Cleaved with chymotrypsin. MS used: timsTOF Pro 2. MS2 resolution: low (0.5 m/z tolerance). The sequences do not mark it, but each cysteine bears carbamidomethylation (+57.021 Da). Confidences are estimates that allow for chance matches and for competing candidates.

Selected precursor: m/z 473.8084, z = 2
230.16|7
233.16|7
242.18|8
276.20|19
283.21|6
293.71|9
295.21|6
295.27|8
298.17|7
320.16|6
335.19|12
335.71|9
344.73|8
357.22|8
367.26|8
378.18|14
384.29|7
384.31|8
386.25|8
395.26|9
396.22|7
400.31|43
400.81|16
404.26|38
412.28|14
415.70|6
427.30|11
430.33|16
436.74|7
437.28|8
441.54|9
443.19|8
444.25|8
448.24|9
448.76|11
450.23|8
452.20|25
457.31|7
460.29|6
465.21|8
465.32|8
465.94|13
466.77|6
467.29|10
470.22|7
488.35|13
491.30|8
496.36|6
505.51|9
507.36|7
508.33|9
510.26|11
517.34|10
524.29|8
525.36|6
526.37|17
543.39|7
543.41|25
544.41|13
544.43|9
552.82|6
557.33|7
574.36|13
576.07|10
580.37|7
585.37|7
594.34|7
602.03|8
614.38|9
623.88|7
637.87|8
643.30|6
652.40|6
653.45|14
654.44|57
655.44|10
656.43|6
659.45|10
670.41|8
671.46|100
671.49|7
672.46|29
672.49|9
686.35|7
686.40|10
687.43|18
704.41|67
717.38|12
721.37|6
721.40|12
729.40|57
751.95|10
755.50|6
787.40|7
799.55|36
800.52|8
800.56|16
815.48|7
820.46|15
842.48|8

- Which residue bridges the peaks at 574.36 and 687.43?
  Delta = 113.07; match: leucine or isoleucine (L/I) (residue mass 113.08).

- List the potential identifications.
  FKQIGIIK, 0.99

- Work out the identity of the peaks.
  y4 = 430.33; y5 = 543.41; y6 = 671.46; y7 = 799.55; y7^2 = 400.31; b2 = 276.20; b3 = 404.26; b4 = 517.34; b5 = 574.36; b6 = 687.43; y2-18 = 242.18; y5-17 = 526.37; y6-17 = 654.44; b3-18 = 386.25; b5-17 = 557.33; b6-17 = 670.41; y6-17+i = 655.44

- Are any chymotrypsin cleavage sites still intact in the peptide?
  Total missed: 1 (after F1).

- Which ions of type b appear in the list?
  b2, b3, b4, b5 and b6.

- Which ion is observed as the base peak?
  You are looking at y6 at m/z 671.46, which corresponds to the last 6 residues (QIGIIK), charge 1+.